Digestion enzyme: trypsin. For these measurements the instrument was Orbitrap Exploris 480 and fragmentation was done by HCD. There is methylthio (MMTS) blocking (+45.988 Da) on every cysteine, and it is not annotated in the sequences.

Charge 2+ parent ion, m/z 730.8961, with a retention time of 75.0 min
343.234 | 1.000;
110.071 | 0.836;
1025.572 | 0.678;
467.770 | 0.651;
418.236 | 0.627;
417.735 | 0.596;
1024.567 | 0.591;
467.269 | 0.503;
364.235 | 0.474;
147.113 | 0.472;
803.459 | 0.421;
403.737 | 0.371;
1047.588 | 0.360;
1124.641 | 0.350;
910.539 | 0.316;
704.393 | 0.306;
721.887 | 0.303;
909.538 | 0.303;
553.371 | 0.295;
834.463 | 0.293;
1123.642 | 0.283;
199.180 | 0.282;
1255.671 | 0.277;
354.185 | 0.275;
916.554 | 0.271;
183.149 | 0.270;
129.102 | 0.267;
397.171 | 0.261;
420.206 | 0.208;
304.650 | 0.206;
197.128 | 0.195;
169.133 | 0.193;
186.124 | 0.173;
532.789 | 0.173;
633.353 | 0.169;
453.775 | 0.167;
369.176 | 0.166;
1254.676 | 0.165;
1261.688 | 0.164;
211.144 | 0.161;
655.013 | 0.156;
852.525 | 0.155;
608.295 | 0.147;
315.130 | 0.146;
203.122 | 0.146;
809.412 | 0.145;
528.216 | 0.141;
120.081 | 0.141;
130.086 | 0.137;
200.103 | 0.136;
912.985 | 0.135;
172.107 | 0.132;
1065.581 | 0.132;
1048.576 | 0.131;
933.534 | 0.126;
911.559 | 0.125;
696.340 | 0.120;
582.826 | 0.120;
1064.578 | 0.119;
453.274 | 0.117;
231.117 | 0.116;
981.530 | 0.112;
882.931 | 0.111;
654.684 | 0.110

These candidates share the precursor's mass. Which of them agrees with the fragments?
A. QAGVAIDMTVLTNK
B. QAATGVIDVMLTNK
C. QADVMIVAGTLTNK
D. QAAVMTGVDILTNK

Best fit: C
Match counts for b and y ions: 3 for A, 3 for B, 9 for C and 3 for D.

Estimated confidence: very strong, 99%
Labelled peaks: 147.11 = y1, 803.46 = y8, 1047.59 = y10, 704.39 = y7, 721.89 = precursor-H2O^2, 916.55 = y9, 129.10 = y1-H2O, 397.17 = b4-NH3, 633.35 = y6, 1261.69 = y12, 315.13 = b3, 528.22 = b5-NH3, 130.09 = y1-NH3, 200.10 = b2, 172.11 = a2